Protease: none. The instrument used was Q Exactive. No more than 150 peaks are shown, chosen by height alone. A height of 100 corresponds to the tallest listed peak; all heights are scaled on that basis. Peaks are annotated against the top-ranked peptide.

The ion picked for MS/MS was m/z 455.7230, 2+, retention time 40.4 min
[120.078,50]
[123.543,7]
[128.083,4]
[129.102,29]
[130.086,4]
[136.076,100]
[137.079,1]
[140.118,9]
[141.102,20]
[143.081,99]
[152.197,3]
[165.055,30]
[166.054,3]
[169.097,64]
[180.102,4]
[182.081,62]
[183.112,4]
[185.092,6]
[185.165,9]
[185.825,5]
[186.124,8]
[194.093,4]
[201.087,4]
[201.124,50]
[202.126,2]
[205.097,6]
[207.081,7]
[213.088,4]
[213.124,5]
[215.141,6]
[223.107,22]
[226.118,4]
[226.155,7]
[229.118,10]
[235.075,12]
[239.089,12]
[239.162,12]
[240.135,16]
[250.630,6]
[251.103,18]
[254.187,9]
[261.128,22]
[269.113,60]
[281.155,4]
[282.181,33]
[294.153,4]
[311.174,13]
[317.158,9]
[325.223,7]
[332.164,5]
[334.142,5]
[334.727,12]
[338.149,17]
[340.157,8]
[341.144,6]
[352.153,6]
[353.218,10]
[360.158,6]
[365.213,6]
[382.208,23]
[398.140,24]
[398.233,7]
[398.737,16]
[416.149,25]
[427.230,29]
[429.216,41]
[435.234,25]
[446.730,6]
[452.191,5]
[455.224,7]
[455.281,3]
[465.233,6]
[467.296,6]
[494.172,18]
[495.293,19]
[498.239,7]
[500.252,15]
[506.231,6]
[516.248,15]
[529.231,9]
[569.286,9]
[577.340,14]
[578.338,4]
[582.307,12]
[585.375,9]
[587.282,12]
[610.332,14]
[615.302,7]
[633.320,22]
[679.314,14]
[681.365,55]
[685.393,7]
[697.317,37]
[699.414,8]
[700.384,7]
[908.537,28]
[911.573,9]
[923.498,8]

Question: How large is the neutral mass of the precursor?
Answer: 909.431 Da = 2 × (m/z − 1.00728).

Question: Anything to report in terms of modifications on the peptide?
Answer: Yes, namely oxidation on M7.

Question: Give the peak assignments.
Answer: y1 +Y = 182.081 | y2 +S = 269.113 | y3 +M(+15.99) = 416.149 | y4 +I = 529.231 | y6 +PA = 697.317 | b2 +AA = 143.081 | b4 +AP = 311.174 | b5 +A = 382.208 | b6 +I = 495.293 | y2-H2O = 251.103 | y3-CH4SO = 352.153 | y3-H2O = 398.140 | y4-CH4SO = 465.233 | y6-CH4SO = 633.320 | y6-H2O = 679.314 | a3 = 186.124 | a6 = 467.296 | int. AAP = 240.135 | int. PAI = 282.181 | int. AIM(+15.99) = 332.164 | int. APAI = 353.218 | int. PAIM(+15.99) = 429.216 | int. PAIM(+15.99)S = 516.248 | Y immonium = 136.076 | Y immonium isotope = 137.079

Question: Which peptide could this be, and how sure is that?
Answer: AAAPAIM(+15.99)SY
Assignment confidence: 99%
Lower-ranked matches: none close

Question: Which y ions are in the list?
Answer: y1, y2, y3, y4 and y6.

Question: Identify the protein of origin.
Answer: Formin-binding protein 4 (FNBP4, Q8N3X1), residues 866 to 874.